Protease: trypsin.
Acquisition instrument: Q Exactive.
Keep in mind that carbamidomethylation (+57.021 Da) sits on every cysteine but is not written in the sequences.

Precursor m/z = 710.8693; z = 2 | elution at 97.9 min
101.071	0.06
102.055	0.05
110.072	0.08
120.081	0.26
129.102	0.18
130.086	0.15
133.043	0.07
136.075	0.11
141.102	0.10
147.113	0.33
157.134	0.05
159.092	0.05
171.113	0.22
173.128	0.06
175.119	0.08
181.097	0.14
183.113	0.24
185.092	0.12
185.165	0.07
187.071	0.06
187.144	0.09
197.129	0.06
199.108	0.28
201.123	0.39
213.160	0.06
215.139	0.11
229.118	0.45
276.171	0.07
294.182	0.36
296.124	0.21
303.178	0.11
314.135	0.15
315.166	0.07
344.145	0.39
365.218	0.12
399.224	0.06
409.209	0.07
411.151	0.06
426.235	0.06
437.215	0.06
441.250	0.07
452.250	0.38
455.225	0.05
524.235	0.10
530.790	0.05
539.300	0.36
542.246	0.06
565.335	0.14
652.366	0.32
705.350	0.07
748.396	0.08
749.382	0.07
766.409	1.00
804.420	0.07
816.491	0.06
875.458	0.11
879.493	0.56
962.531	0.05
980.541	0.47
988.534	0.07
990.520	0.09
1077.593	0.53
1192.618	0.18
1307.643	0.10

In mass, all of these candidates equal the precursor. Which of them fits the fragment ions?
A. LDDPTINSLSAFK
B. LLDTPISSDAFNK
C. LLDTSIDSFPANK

Option A, LDDPTINSLSAFK. b and y ions matched: 16 for A, 2 for B and 2 for C.

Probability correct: 99%
Explained peaks:
  147.11 y1
  294.18 y2
  365.22 y3
  452.25 y4
  565.34 y5
  652.37 y6
  766.41 y7
  879.49 y8
  980.54 y9
  1077.59 y10
  539.30 y10²⁺
  1192.62 y11
  1307.64 y12
  229.12 b2
  344.15 b3
  542.25 b5
  129.10 y1-H2O
  130.09 y1-NH3
  276.17 y2-H2O
  748.40 y7-H2O
  749.38 y7-NH3
  962.53 y9-H2O
  530.79 y10-NH3²⁺
  524.24 b5-H2O
  201.12 a2
  171.11 PT-CO internal
  181.10 PT-H2O internal
  187.14 TI-CO internal
  197.13 TI-H2O internal
  199.11 PT internal
  215.14 TI internal
  296.12 DPT-H2O internal
  314.14 DPT internal
  315.17 INS internal
  426.24 PTIN internal
  120.08 imm. F